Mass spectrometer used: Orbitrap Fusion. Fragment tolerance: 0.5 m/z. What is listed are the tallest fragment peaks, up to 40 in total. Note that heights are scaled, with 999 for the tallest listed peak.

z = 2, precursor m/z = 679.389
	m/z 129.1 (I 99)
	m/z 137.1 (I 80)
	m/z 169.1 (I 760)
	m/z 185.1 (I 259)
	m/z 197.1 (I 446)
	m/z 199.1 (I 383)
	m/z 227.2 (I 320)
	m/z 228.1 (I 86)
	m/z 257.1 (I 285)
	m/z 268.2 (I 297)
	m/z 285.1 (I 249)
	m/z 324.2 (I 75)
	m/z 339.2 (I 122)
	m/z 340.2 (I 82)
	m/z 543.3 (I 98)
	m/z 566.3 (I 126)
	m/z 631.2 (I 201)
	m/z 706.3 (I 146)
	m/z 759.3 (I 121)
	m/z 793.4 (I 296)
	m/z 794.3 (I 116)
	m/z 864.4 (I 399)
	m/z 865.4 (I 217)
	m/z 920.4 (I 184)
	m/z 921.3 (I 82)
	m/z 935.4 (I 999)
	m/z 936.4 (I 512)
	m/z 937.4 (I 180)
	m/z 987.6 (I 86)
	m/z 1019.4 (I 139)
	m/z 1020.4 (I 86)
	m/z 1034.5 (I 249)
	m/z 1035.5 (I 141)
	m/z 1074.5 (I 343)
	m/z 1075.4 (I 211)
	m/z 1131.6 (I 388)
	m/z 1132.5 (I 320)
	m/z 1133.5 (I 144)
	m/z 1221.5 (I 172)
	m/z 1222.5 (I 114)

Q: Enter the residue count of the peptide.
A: Length: 13 residues.

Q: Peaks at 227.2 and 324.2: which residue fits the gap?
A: A difference of 97.0 is observed; it matches proline (P), residue mass 97.1.

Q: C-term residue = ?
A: R (arginine).

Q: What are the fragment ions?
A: 185.1 is y(1); 199.1 is a(2); 227.2 is b(2); 268.2 is y(2)-H2O; 324.2 is b(3); 543.3 is y(5); 566.3 is y(11)^2+; 706.3 is y(6); 793.4 is y(7); 794.3 is y(7) 13C; 864.4 is y(8); 865.4 is y(8) 13C; 935.4 is y(9); 936.4 is y(9) 13C; 1034.5 is y(10); 1035.5 is y(10) 13C; 1131.6 is y(11); 1132.5 is y(11) 13C

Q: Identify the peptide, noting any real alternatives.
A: ILPVAASYSAVTR(+10)
Confidence: firm
Alternative assignments: none

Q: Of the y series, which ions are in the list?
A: y1, y5, y6, y7, y8, y9, y10 and y11.

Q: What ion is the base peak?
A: At m/z 935.4 the ion is y(9), which denotes the last 9 residues (AASYSAVTR), charge 1+.

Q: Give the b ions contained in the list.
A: b2 and b3.